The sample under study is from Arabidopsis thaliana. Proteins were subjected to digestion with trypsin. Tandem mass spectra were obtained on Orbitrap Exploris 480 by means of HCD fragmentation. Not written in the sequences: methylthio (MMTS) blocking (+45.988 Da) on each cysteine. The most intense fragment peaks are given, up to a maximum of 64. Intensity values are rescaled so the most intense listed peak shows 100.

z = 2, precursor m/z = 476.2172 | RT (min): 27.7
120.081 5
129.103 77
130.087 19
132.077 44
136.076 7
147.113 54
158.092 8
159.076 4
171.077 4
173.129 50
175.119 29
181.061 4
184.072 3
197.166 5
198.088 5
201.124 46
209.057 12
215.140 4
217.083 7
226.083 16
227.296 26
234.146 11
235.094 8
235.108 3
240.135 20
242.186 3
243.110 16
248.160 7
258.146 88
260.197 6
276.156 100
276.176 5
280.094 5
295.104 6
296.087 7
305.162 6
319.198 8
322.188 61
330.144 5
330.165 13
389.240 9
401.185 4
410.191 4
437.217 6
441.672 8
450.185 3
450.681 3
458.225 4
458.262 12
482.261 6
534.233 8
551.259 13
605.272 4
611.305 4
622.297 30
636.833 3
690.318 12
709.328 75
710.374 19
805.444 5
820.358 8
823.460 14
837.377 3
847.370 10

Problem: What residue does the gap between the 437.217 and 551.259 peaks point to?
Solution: The residue mass of asparagine (N) is 114.043, which matches the gap of 114.042.

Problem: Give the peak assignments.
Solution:
175.119 y1 +R
322.188 y2 +F
437.217 y3 +D
551.259 y4 +N
622.297 y5 +A
709.328 y6 +S
243.110 b2 +NQ
330.144 b3 +S
158.092 y1-NH3
305.162 y2-NH3
534.233 y4-NH3
605.272 y5-NH3
820.358 y7-NH3
410.191 y7-H2O++
226.083 b2-NH3
120.081 immonium F

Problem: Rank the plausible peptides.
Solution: NQSANDFR
Assignment confidence: secure
Competing matches: none

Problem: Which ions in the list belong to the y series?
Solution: y1, y2, y3, y4, y5 and y6.

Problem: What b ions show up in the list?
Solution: b2 and b3.

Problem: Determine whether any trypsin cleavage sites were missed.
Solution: No site was missed.